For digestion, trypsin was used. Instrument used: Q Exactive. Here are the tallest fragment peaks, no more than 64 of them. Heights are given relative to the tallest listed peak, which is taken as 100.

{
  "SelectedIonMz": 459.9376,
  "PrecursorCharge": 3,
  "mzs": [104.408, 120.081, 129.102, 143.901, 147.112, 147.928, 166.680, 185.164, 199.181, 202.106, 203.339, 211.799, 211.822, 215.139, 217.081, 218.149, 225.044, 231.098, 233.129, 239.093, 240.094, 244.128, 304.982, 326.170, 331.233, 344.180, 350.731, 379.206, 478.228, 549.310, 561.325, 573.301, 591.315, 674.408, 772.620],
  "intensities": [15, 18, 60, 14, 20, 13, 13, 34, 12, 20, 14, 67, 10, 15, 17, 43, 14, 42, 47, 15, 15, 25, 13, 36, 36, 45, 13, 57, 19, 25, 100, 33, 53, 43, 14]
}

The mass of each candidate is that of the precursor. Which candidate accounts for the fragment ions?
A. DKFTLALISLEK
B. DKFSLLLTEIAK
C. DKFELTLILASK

DKFSLLLTEIAK, labeled B. Number of matched b and y ions: 2 for A, 8 for B and 2 for C.

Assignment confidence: 99%
Labelled peaks: y1 at 147.11, y2 at 218.15, y3 at 331.23, y5 at 561.33, y6 at 674.41, b2 at 244.13, b4 at 478.23, b5 at 591.32, y1-H2O at 129.10, b5-H2O at 573.30, int LTE-H2O at 326.17, int LTE at 344.18, imm F at 120.08